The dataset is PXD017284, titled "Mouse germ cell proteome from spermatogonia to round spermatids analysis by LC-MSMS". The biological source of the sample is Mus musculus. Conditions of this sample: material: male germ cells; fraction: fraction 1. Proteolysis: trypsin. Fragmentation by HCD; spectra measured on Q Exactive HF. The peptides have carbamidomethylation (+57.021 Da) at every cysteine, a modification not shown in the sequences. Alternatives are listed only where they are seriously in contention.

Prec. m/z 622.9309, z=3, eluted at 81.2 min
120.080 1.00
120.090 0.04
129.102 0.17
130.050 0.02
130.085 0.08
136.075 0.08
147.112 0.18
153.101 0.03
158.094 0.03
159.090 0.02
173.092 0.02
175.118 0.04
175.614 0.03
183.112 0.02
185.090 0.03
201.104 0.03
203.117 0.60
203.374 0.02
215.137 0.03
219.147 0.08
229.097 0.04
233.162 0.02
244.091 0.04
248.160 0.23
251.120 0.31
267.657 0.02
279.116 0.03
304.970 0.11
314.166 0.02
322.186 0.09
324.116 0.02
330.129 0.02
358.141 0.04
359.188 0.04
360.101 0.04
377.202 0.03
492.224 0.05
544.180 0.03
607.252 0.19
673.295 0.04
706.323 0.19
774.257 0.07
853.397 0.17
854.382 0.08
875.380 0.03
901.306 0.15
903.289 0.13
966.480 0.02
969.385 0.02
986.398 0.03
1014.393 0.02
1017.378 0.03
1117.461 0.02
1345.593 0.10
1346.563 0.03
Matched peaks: 120.080 (imm(F)) | 129.102 (y1-H2O) | 130.085 (y1-NH3) | 147.112 (y1) | 201.104 (internal PM-CO) | 229.097 (internal PM) | 244.091 (internal QD) | 248.160 (y2) | 251.120 (a2) | 279.116 (b2) | 330.129 (internal VDD) | 359.188 (y3-H2O) | 360.101 (internal DDE) | 377.202 (y3) | 492.224 (y4) | 607.252 (y5) | 673.295 (y11²⁺) | 706.323 (y6) | 853.397 (y7) | 901.306 (b7) | 966.480 (y8) | 1014.393 (b8) | 1345.593 (y11)
Sequence: FMQDPMEIFVDDETK + a sodium ion in place of a proton (+21.982 Da) (site open), good, 90%
Protein match: Spliceosome RNA helicase Ddx39b (Ddx39b, Q9Z1N5) | Taxon: Mus musculus | Neutral mass: 1865.771 Da